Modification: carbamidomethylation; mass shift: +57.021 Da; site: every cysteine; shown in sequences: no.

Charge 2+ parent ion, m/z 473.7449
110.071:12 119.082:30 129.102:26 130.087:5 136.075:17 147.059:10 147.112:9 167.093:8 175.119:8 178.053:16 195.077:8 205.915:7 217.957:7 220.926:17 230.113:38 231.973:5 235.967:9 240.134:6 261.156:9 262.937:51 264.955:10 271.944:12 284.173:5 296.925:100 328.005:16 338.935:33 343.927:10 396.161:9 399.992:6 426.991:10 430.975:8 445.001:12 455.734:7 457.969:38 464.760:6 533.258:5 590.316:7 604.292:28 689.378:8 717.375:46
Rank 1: TQLAEQEK [99%]
Elemental formula: C39H67N11O16
Precursor mass error: -1.6 ppm
Share of listed intensity explained: 23%
Bond coverage: 4 of 7
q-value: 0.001
Measured neutral mass: 945.475 Da
Residues the ladder does not order: T1-Q2, E5-E7
Interpreted peaks:
110.071 12 ?
119.082 30 ?
129.102 26 y1-H2O
130.087 5 y1-NH3
136.075 17 ?
147.059 10 ?
147.112 9 y1
167.093 8 ?
175.119 8 ?
178.053 16 ?
195.077 8 ?
205.915 7 ?
217.957 7 ?
220.926 17 ?
230.113 38 b2
231.973 5 ?
235.967 9 ?
240.134 6 ?
261.156 9 ?
262.937 51 ?
264.955 10 ?
271.944 12 ?
284.173 5 ?
296.925 100 ?
328.005 16 ?
338.935 33 ?
343.927 10 ?
396.161 9 ?
399.992 6 ?
426.991 10 ?
430.975 8 ?
445.001 12 ?
455.734 7 ?
457.969 38 ?
464.760 6 ?
533.258 5 y4
590.316 7 ?
604.292 28 y5
689.378 8 ?
717.375 46 y6

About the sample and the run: The peptides result from digestion with trypsin. Data were collected on Orbitrap Fusion. Note that fragments of known charge are reported as if singly charged.